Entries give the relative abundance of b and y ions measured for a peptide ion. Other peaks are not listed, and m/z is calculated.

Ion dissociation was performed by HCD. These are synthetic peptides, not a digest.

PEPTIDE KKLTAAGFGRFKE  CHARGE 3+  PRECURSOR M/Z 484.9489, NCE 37
[129.102,100.0] <b2^2+>
[148.060,23.6] <y1>
[257.197,10.5] <b2>
[271.687,0.8] <b5^2+>
[307.205,2.3] <b6^2+>
[370.281,5.7] <b3>
[392.211,9.8] <y6^2+>
[420.722,11.5] <y7^2+>
[423.224,3.8] <y3>
[456.240,15.2] <y8^2+>
[471.329,2.5] <b4>
[491.759,10.1] <y9^2+>
[515.811,2.5] <b10^2+>
[542.283,9.5] <y10^2+>
[542.366,6.8] <b5>
[579.325,3.4] <y4>
[589.346,2.9] <b11^2+>
[598.825,6.5] <y11^2+>
[613.403,2.2] <b6>
[636.346,58.8] <y5>
[653.393,2.8] <b12^2+>
[662.872,10.6] <y12^2+>
[670.425,5.8] <b7>
[783.415,20.1] <y6>
[840.436,67.6] <y7>
[911.473,41.0] <y8>
[982.510,31.4] <y9>
[1083.558,25.4] <y10>
[1196.642,6.2] <y11>

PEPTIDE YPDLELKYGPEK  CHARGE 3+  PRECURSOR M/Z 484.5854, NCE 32
[147.113,17.4] <y1>
[261.123,4.6] <b2>
[276.155,3.5] <y2>
[297.150,2.9] <y5^2+>
[361.198,3.5] <y6^2+>
[373.208,15.2] <y3>
[376.150,4.8] <b3>
[417.740,10.8] <y7^2+>
[430.230,82.1] <y4>
[430.232,82.1] <b7^2+>
[482.261,5.1] <y8^2+>
[489.234,2.4] <b4>
[538.803,24.8] <y9^2+>
[593.293,60.5] <y5>
[596.316,35.8] <y10^2+>
[618.277,4.8] <b5>
[644.843,100.0] <y11^2+>
[721.388,31.8] <y6>
[731.361,1.2] <b6>
[834.472,37.6] <y7>
[859.456,4.4] <b7>
[963.515,30.3] <y8>
[1076.599,21.3] <y9>
[1191.626,18.7] <y10>

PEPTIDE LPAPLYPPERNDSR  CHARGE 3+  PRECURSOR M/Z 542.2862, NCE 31
[175.119,2.0] <y1>
[211.144,25.3] <b2>
[262.151,37.3] <y2>
[282.181,9.2] <b3>
[324.165,1.3] <y5^2+>
[379.234,1.5] <b4>
[437.212,0.7] <y7^2+>
[485.739,19.8] <y8^2+>
[491.221,0.3] <y4>
[492.318,0.4] <b5>
[567.270,21.6] <y9^2+>
[623.812,12.9] <y10^2+>
[647.322,0.9] <y5>
[655.381,0.8] <b6>
[672.339,100.0] <y11^2+>
[682.354,1.5] <b12^2+>
[707.857,45.8] <y12^2+>
[756.384,21.3] <y13^2+>
[873.417,1.2] <y7>
[970.470,1.3] <y8>

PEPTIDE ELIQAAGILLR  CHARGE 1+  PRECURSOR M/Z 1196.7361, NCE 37
[175.119,100.0] <y1>
[243.134,77.6] <b2>
[288.203,12.8] <y2>
[356.218,26.0] <b3>
[401.287,13.0] <y3>
[484.277,28.1] <b4>
[514.371,4.6] <y4>
[555.314,38.3] <b5>
[571.393,16.7] <y5>
[626.351,12.0] <b6>
[642.430,15.4] <y6>
[683.372,39.8] <b7>
[713.467,17.4] <y7>
[796.456,14.2] <b8>
[841.525,10.5] <y8>
[909.540,4.4] <b9>
[954.609,5.7] <y9>
[1067.693,21.4] <y10>

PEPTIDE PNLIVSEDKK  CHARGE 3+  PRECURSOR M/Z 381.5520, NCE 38
[138.108,0.8] <y2^2+>
[147.113,11.3] <y1>
[195.621,1.1] <y3^2+>
[212.103,99.6] <b2>
[275.208,25.0] <y2>
[303.658,1.4] <y5^2+>
[325.187,100.0] <b3>
[353.193,0.5] <y6^2+>
[390.235,11.2] <y3>
[438.271,10.1] <b4>
[519.277,4.7] <y4>
[606.309,19.1] <y5>
[705.378,6.5] <y6>
[818.462,1.9] <y7>

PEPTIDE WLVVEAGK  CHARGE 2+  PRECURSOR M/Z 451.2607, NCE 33
[147.113,68.5] <y1>
[204.134,24.8] <y2>
[275.171,34.8] <y3>
[300.171,29.3] <b2>
[404.214,22.4] <y4>
[503.282,49.6] <y5>
[602.351,100.0] <y6>
[715.435,50.7] <y7>

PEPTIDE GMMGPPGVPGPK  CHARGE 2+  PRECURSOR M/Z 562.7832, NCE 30
[147.113,14.6] <y1>
[189.069,26.6] <b2>
[244.166,8.9] <y2>
[301.187,1.1] <y3>
[320.110,4.7] <b3>
[326.195,6.9] <y7^2+>
[374.721,100.0] <y8^2+>
[377.131,7.5] <b4>
[398.240,51.7] <y4>
[403.232,5.6] <y9^2+>
[468.752,6.4] <y10^2+>
[497.308,1.1] <y5>
[554.330,3.8] <y6>
[651.382,48.5] <y7>
[727.327,4.1] <b8>
[748.435,63.6] <y8>
[805.457,70.7] <y9>
[824.379,1.1] <b9>
[936.497,18.1] <y10>

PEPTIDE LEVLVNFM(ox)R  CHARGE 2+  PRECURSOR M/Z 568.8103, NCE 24
[175.119,2.9] <y1>
[243.134,100.0] <b2>
[322.154,3.5] <y2>
[341.671,1.5] <y5^2+>
[342.202,56.4] <b3>
[398.213,1.8] <y6^2+>
[447.747,22.4] <y7^2+>
[455.286,20.9] <b4>
[469.223,8.1] <y3>
[512.268,2.6] <y8^2+>
[554.355,8.3] <b5>
[583.266,54.4] <y4>
[668.398,1.4] <b6>
[682.334,73.7] <y5>
[795.418,70.9] <y6>
[815.466,0.6] <b7>
[894.487,79.0] <y7>
[1023.529,7.4] <y8>